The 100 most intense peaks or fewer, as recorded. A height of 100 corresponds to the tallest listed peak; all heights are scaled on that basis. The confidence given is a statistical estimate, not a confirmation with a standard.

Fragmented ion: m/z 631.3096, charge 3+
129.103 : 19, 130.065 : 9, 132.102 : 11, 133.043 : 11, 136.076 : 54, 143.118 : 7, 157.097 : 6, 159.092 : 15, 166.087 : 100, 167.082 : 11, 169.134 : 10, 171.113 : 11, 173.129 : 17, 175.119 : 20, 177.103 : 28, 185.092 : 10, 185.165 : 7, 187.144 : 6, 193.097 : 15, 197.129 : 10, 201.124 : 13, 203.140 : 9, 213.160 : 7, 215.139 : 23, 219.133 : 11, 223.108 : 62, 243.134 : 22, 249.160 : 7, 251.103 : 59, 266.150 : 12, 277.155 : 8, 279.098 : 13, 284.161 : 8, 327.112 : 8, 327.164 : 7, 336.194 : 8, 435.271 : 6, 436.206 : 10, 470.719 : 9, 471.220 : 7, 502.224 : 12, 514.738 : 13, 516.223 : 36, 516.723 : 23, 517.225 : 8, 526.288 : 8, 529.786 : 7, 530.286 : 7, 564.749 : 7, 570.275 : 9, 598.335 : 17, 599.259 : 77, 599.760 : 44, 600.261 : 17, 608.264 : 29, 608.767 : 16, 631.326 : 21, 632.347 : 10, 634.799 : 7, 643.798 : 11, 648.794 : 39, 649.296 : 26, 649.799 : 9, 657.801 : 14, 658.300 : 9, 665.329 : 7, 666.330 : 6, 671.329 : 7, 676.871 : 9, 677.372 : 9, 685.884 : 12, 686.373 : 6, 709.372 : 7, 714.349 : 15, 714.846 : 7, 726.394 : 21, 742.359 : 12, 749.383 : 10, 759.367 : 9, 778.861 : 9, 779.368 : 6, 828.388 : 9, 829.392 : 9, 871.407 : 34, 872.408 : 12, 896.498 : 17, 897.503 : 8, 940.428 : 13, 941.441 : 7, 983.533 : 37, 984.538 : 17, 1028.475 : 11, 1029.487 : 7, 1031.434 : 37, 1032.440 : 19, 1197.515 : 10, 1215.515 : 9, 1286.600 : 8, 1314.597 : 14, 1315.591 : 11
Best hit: RHEFTAEC[+57.0215]PSVLELGF, 0.99
Modifications: carbamidomethylation on C8
Elemental formula: C84H126N22O26S
Monoisotopic mass: 1890.8934 Da
Precursor error: +7.1 ppm
Bond coverage: 12 of 15
Protein: Beta-crystallin A4 (CRYBA4, P53673)
Neutral mass: 1890.907 Da
Peptide ends: one end was not made by the enzyme
Residues the ladder does not order: R1-F4
Peak identities:
ion	m/z
y1 +F	166.087
y2 +G	223.108
y3 +L	336.194
b4	570.275
b5 +T	671.329
b6 +A	742.359
b7 +E	871.407
b7(2+)	436.206
b8 +C[+57.0215]	1031.434
b8(2+)	516.223
b9(2+) +P	564.749
b10 +S	1215.515
b10(2+)	608.264
b11 +V	1314.597
b11(2+)	657.801
b12(2+) +L	714.349
b13(2+) +E	778.861
b5-H2O(2+)	327.164
b10-H2O	1197.515
b10-H2O(2+)	599.259
b11-H2O(2+)	648.794
a11	1286.600
int. PSV-H2O	266.150
int. PSV	284.161
int. PSVLE	526.288
immonium C(cam)	133.043
b8(2+) 13C	516.723
b8(2+) 13C2	517.225
b10-H2O(2+) 13C	599.760
b10-H2O(2+) 13C2	600.261
b10(2+) 13C	608.767
b11-H2O(2+) 13C	649.296
b11-H2O(2+) 13C2	649.799
b11(2+) 13C	658.300
b12(2+) 13C	714.846
b13(2+) 13C	779.368
b7 13C	872.408
b8 13C	1032.440
b11 13C	1315.591

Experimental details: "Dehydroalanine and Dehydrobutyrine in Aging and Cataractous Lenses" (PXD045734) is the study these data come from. The biological material was derived from Homo sapiens. Recorded for this sample: material: lens fiber cells; extract: urea-insoluble fraction; lens region: inner nucleus. Proteolysis: trypsin. Precursors were fragmented using HCD; instrument: Q Exactive.